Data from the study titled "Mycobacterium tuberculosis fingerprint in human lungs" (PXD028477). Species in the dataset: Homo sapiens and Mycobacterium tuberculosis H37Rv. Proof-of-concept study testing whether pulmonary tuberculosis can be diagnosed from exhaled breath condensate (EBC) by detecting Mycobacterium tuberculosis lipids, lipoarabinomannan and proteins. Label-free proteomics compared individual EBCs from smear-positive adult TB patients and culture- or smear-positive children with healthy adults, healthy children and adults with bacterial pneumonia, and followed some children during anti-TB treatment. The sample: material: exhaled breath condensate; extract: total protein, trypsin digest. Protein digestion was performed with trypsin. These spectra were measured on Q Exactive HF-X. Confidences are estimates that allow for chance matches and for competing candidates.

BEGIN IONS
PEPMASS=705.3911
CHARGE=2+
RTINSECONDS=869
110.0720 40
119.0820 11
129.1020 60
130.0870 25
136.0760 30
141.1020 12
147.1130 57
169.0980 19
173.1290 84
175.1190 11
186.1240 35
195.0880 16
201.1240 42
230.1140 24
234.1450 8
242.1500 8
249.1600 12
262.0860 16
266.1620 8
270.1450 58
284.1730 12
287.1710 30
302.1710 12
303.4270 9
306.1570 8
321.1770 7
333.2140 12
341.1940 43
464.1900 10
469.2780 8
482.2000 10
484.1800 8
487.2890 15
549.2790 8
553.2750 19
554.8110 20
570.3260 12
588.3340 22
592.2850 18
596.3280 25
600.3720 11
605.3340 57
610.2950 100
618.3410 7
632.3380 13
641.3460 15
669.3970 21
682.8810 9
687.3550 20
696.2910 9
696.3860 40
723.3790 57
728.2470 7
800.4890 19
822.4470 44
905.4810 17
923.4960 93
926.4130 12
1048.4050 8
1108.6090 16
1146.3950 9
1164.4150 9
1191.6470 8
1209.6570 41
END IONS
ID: TVTK(+57.02)TVIGPDGHK
Match probability: 0.90
Modified residues: carbamidomethylation on K4 | Chemical formula: C61H104N18O20 | Intensity explained: 72% | Backbone bonds with an ion: 10 of 12 | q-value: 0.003 | Taxon: Homo sapiens | Residues whose order the peaks leave open: T1-V2, P9-D10
Annotated peaks: y1 +K (147.1130), y2 +H (284.1730), y3 +G (341.1940), y5 +PD (553.2750), y6 +G (610.2950), y7 +I (723.3790), y8 +V (822.4470), y9 +T (923.4960), y10 +K(+57.02) (1108.6090), y10²⁺ (554.8110), y11 +T (1209.6570), y11²⁺ (605.3340), b2 +TV (201.1240), b3 +T (302.1710), b4 +K(+57.02) (487.2890), b5 +T (588.3340), b7 +VI (800.4890), b12²⁺ (632.3380), y1-H2O (129.1020), y1-NH3 (130.0870), y2-H2O (266.1620), y6-H2O (592.2850), y9-H2O (905.4810), y11-H2O (1191.6470), y11-H2O²⁺ (596.3280), b4-H2O (469.2780), b5-H2O (570.3260), b6-H2O (669.3970), a2 (173.1290), prec-H2O²⁺ (696.3860), internal GH (195.0880), internal TK(+57.02) (287.1710), immonium H (110.0720)